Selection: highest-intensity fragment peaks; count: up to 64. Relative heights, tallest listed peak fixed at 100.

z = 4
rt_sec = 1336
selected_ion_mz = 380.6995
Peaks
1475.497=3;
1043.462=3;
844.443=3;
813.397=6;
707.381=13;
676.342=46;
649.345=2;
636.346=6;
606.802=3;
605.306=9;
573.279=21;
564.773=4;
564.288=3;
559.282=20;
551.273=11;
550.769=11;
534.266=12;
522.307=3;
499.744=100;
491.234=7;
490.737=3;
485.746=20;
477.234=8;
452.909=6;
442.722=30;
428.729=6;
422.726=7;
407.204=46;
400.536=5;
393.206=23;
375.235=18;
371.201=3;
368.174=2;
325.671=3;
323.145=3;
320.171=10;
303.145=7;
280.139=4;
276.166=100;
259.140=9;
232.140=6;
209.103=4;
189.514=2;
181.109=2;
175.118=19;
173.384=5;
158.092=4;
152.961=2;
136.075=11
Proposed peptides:
- YRVDAAHANFVTR - 99%
Elemental formula: C67H102N22O19
Calculated mass: 1518.7692 Da
Intensity explained: 80%
Bonds covered: 12 of 12
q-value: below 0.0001
Species: Ferrimicrobium acidiphilum
Neutral mass: 1518.769 Da
Order not fixed by the main ion series: none
Fragment annotation:
y1+	175.118
y2+	276.166
y3+	375.235
y4+	522.307
y5+	636.346
y6+	707.381
y7+	844.443
y7++	422.726
y10++	551.273
y12+++	452.909
b2+	320.171
b4+	534.266
b5+	605.306
b6+	676.342
b7+	813.397
b7++	407.204
b8++	442.722
b9++	499.744
b10++	573.279
y1-NH3+	158.092
y2-NH3+	259.140
b2-NH3+	303.145
b9-H2O++	490.737
b9-NH3++	491.234
int(AH-CO)	181.109
int(AH)	209.103
int(AAH)	280.139
int(HAN)	323.145
int(RVD)	371.201
imm. Y	136.075

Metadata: Sampled organism(s): Ferrimicrobium acidiphilum DSM 19497. The sample: strain: DSM 19497; material: cells. Digestion: trypsin. Peptides were fragmented with HCD and the spectra were recorded on Orbitrap Fusion.